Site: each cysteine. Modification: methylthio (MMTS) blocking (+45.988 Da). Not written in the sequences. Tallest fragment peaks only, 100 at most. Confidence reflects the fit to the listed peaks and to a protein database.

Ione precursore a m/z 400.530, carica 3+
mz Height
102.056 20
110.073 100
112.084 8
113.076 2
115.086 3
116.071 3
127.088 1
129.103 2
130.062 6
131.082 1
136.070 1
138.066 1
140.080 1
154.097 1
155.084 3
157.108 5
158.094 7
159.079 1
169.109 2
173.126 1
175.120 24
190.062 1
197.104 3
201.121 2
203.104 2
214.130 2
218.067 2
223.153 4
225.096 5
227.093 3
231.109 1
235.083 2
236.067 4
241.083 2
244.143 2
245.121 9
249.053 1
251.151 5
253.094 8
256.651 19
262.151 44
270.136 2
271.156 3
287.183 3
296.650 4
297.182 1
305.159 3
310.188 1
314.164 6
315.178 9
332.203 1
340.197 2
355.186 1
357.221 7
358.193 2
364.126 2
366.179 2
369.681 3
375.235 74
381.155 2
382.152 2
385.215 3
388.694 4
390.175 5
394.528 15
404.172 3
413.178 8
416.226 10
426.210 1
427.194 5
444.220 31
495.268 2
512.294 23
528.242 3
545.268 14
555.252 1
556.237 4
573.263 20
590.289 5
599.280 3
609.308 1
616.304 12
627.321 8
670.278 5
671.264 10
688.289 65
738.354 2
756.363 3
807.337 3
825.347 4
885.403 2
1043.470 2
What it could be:
#1 RGTEEDHLSR (confidence 99%)
Mods: none
Calculated mass: 1198.5691 Da
Explained intensity: 85%
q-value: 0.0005
Residues whose order the peaks leave open: none
Ion assignments: 102.056 (immonium E), 110.073 (immonium H), 157.108 (y1-H2O), 158.094 (b3^2+), 175.120 (y1), 197.104 (b2-NH3), 201.121 (internal LS), 214.130 (b2), 223.153 (internal HL-CO), 225.096 (internal DH-CO), 244.143 (y2-H2O), 245.121 (y2-NH3), 251.151 (internal HL), 253.094 (internal DH), 256.651 (y4^2+), 262.151 (y2), 287.183 (a3), 305.159 (y5-H2O^2+), 314.164 (y5^2+), 315.178 (b3), 357.221 (y3-H2O), 366.179 (internal DHL), 369.681 (y6-H2O^2+), 375.235 (y3), 394.528 (parent-H2O^3+), 404.172 (b7-H2O^2+), 413.178 (b7^2+), 416.226 (a4), 426.210 (b4-H2O), 427.194 (b4-NH3), 444.220 (b4), 495.268 (y4-NH3), 512.294 (y4), 545.268 (a5), 555.252 (b5-H2O), 556.237 (b5-NH3), 573.263 (b5), 609.308 (y5-H2O), 627.321 (y5), 670.278 (b6-H2O), 671.264 (b6-NH3), 688.289 (b6), 738.354 (y6-H2O), 756.363 (y6), 807.337 (b7-H2O), 825.347 (b7), 885.403 (y7), 1043.470 (y9)

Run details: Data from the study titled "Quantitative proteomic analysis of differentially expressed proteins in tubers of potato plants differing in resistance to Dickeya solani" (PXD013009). Organism: Solanum tuberosum. Protein cleavage by trypsin. Acquisition was done on Q Exactive.